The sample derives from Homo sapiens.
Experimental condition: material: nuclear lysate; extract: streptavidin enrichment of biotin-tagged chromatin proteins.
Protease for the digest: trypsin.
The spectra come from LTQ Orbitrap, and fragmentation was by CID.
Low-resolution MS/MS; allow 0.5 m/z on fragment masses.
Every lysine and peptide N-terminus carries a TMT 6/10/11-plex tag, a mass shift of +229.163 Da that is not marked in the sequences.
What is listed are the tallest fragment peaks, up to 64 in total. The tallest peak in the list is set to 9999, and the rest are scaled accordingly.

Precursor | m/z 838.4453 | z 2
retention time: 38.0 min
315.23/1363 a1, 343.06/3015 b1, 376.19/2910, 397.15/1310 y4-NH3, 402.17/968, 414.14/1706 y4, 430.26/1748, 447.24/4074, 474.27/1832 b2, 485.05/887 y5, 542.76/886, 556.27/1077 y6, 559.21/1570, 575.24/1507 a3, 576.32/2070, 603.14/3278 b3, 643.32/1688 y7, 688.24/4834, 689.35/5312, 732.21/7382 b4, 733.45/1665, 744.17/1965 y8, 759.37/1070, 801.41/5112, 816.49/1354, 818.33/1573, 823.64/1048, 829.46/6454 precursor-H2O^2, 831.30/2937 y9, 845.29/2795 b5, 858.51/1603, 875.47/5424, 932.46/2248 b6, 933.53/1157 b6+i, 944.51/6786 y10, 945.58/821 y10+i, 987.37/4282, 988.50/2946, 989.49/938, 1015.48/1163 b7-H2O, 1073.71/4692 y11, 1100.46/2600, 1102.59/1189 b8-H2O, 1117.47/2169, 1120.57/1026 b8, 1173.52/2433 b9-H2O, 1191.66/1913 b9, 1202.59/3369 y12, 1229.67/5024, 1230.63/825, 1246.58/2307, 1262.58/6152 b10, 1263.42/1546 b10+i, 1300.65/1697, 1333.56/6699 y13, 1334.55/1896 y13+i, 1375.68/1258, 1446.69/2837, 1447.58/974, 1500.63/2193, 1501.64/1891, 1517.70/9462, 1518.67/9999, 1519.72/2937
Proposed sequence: LMEEISTSAAPAAR
Probability: 0.99
PTMs: only the fixed ones
Formula: C68[13C]4H123N18[15N]O24S
Calculated monoisotopic mass: 1674.8814 Da
Error: -3.2 ppm
Matched intensity: 46%
Protein's organism: Homo sapiens